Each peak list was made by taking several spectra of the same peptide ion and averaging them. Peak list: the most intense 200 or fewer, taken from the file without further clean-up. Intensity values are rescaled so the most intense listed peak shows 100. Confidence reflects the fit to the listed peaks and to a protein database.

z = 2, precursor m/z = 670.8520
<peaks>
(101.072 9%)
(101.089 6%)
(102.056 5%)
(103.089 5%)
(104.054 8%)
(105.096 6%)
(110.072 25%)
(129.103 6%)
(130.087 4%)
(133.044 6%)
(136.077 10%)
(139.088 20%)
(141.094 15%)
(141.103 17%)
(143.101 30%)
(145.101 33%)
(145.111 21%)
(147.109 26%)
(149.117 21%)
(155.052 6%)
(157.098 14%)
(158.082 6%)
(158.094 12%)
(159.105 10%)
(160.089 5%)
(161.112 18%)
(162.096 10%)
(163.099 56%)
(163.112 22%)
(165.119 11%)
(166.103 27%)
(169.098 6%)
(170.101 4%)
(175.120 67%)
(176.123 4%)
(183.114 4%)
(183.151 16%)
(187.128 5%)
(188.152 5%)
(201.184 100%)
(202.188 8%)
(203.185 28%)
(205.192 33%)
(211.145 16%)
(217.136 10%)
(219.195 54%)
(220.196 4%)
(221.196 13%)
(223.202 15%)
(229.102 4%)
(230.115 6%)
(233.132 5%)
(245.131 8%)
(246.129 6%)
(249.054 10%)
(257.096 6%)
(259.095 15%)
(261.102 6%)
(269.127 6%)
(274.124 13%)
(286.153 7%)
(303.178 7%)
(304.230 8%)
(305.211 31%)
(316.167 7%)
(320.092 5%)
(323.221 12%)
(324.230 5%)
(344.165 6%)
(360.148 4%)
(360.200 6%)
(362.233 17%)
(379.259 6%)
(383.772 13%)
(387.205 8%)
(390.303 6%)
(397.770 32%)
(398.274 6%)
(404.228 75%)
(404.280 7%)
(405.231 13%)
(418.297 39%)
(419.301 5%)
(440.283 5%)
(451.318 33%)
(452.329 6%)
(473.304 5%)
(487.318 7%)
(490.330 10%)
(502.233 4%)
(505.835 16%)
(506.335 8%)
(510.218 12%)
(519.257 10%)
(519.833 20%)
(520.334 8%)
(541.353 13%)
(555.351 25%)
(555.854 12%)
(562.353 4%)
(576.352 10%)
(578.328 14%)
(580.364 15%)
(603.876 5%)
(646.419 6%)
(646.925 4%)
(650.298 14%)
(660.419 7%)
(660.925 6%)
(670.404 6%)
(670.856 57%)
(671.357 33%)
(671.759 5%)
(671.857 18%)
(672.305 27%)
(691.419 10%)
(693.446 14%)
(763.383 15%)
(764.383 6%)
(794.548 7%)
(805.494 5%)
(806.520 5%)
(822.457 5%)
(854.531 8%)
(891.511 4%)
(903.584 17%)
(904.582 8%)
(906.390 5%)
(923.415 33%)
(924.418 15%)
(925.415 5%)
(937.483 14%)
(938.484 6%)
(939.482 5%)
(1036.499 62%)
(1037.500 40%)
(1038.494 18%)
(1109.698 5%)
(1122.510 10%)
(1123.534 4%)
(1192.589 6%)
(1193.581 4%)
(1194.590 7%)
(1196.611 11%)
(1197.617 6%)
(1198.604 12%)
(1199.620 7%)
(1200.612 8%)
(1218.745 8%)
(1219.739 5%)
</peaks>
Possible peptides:
- [+304.2054]-LC[+57.0215]LMDTQR: high
Mods: an iTRAQ 8-plex tag on the N-terminus and carbamidomethylation on C2 | Calculated monoisotopic mass: 1339.6895 Da | Share of listed intensity explained: 27% | Source protein: Magnesium transport protein CorA (corA, P0ABI4) | Position in protein: 190-197 | Protein's organism: Escherichia coli
Identified fragments: imm. Q (101.072) | imm. M (104.054) | imm. C(cam) (133.044) | y1-17 (158.094) | y1 (175.120) | y1 13C (176.123) | y2-17 (286.153) | y2 (303.178) | intact tag (305.211) | y3-17 (387.205) | a1 (390.303) | y3 (404.228) | y3 13C (405.231) | b1 (418.297) | b1 13C (419.301) | y4-17 (502.233) | y4 (519.257) | b2 (578.328) | y5 (650.298) | precursor^2 (670.856) | precursor^2 13C (671.357) | precursor^2 13C2 (671.857) | b3 (691.419) | y6 (763.383) | y6 13C (764.383) | b4 (822.457) | y7-17 (906.390) | y7 (923.415) | y7 13C (924.418) | y7 13C2 (925.415) | b5 (937.483) | b5 13C (938.484) | b5 13C2 (939.482)

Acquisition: The biological source of the sample is Escherichia coli. Precursors were fragmented using HCD.